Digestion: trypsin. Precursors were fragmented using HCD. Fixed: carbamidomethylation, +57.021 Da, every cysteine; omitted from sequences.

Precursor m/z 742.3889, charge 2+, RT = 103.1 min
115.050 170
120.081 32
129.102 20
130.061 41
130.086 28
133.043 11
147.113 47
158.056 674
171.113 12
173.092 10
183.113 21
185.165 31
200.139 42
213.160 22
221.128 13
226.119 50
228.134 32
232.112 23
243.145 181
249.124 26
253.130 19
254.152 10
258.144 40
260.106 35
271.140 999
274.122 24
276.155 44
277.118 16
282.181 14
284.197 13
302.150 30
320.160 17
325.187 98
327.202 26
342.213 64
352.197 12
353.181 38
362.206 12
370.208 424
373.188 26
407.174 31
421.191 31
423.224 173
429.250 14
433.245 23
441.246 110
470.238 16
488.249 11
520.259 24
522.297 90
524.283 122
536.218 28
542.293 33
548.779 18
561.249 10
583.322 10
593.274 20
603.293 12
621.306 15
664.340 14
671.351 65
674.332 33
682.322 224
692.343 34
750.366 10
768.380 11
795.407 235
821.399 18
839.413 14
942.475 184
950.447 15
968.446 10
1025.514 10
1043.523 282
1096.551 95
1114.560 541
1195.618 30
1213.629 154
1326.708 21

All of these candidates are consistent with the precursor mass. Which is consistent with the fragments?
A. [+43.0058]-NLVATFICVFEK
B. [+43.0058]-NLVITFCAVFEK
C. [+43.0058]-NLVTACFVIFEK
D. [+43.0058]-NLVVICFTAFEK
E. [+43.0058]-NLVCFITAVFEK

[+43.0058]-NLVATFICVFEK, candidate A. Ion types: b and y; matched: 16 for A, 10 for B, 11 for C, 9 for D and 10 for E.

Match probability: 0.99
Assignments: {"120.081": "imm. F", "129.102": "y1-H2O", "130.061": "a1", "130.086": "y1-NH3", "133.043": "imm. C(cam)", "147.113": "y1", "158.056": "b1", "171.113": "internal VA", "173.092": "internal AT", "185.165": "internal LV-CO", "213.160": "internal LV", "221.128": "internal TF-CO", "232.112": "internal CV-CO", "243.145": "a2", "249.124": "internal TF", "253.130": "b2-H2O", "258.144": "y2-H2O", "260.106": "internal CV", "271.140": "b2", "274.122": "internal IC", "276.155": "y2", "277.118": "internal FE", "284.197": "internal LVA", "302.150": "internal ATF-H2O", "320.160": "internal ATF", "342.213": "a3", "352.197": "b3-H2O", "353.181": "b3-NH3", "362.206": "internal TFI", "370.208": "b3", "373.188": "internal ICV", "407.174": "internal CVF", "421.191": "internal FIC", "423.224": "y3", "433.245": "internal ATFI", "441.246": "b4", "520.259": "internal FICV", "522.297": "y4", "524.283": "b5-H2O", "536.218": "internal CVFE", "542.293": "b5", "548.779": "y9-H2O++", "671.351": "b6-H2O", "682.322": "y5", "795.407": "y6", "942.475": "y7", "1025.514": "y8-H2O", "1043.523": "y8", "1096.551": "y9-H2O", "1114.560": "y9", "1195.618": "y10-H2O", "1213.629": "y10", "1326.708": "y11"}